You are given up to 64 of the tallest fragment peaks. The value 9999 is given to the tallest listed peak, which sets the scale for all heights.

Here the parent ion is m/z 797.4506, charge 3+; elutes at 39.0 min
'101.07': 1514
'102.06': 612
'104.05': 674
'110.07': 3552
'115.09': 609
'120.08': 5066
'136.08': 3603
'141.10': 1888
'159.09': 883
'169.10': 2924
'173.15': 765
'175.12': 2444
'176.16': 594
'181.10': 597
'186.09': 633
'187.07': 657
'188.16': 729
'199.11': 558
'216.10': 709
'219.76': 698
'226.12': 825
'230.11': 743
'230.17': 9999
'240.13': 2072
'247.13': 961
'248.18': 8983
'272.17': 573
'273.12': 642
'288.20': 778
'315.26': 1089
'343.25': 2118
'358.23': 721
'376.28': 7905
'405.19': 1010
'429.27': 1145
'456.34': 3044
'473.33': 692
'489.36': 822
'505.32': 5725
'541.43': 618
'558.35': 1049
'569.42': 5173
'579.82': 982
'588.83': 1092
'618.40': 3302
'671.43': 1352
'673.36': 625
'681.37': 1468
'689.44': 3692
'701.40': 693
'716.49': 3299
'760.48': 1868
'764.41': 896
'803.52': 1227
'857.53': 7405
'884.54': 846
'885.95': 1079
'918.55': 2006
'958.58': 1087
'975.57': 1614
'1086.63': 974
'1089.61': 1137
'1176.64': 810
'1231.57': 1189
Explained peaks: 376.28 [y1+ +K(tmt)], 505.32 [y2+ +E], 618.40 [y3+ +I], 689.44 [y4+ +A], 760.48 [y5+ +A], 857.53 [y6+ +P], 429.27 [y6++], 958.58 [y7+ +T], 1086.63 [y9+ +GA], 343.25 [b1+ +(tmt)-L], 456.34 [b2+ +L], 569.42 [b3+ +L], 716.49 [b4+ +F], 803.52 [b5+ +S], 918.55 [b6+ +D], 975.57 [b7+ +G], 1089.61 [b8+ +N], 1176.64 [b9+ +S], 671.43 [y4-H2O+], 315.26 [a1+], 541.43 [a3+], 141.10 [internal PA-CO], 169.10 [internal PA], 181.10 [internal TP-H2O], 186.09 [internal QG], 199.11 [internal TP], 216.10 [internal SQ], 230.11 [internal GAT], 240.13 [internal PAA], 273.12 [internal SQG], 101.07 [Q immonium], 102.06 [E immonium], 120.08 [F immonium], 230.17 [tag ion]
Assignment: (tmt)-LLLFSDGNSQGATPAAIEK(tmt) 99%
Modifications: a TMT 6/10/11-plex tag on the N-terminus and a TMT 6/10/11-plex tag on K19
Calculated monoisotopic mass: 2389.3259 Da
Precursor mass error: +1.7 ppm
Explained intensity: 68%
Protein match: Collagen alpha-1(VI) chain (COL6A1, P12109)
Protein positions: 939-957
Species: Homo sapiens
Order not fixed by the main ion series: G11-A12

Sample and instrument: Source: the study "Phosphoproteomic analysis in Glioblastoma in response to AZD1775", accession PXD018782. Biological source: Homo sapiens. The proteins were cleaved with trypsin. Fragmentation | HCD.